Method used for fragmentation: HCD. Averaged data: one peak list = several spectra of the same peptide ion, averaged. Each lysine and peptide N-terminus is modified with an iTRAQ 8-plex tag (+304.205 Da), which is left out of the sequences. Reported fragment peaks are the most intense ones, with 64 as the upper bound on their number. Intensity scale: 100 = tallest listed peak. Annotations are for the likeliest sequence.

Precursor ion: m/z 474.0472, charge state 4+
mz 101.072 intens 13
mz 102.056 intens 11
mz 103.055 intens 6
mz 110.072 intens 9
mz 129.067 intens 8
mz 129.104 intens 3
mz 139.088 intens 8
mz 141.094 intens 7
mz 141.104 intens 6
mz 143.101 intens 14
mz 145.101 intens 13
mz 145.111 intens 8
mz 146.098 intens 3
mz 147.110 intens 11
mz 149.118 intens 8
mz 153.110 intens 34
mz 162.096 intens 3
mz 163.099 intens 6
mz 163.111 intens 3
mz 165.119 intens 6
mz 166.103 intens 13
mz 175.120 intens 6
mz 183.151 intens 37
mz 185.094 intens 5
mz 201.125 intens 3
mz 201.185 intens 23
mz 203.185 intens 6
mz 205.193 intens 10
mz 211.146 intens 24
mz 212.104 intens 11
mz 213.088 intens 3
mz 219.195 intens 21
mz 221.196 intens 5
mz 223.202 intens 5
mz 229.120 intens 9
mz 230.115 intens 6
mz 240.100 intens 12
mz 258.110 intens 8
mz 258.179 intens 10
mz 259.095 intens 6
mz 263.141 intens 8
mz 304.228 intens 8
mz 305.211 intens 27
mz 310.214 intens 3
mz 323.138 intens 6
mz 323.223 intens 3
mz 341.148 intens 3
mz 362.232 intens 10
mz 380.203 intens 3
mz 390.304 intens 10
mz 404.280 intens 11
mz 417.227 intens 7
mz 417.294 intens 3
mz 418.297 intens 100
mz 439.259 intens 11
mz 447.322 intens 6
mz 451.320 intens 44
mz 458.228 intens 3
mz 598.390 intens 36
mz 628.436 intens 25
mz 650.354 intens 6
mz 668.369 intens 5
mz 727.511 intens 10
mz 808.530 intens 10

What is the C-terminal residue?
K, lysine.

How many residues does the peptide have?
Residues: 11.

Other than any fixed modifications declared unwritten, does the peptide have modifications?
No modifications to list.

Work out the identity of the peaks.
101.072 (immonium Q), 102.056 (immonium E), 305.211 (tag ion), 310.214 (internal-PIV), 390.304 (a1), 418.297 (b1), 439.259 (internal-PIVE), 451.320 (y1), 458.228 (internal-VEQT), 598.390 (y2), 628.436 (b3), 668.369 (internal-PIVEQT), 727.511 (b4), 808.530 (y4)

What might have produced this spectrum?
LPIVEQTPLFK
Assignment confidence: 99%
Lower-ranked matches: none close

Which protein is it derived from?
Histidine--tRNA ligase (hisS, P60906), residues 43 to 53.

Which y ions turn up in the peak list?
y1, y2 and y4.

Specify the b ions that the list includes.
b1, b3 and b4.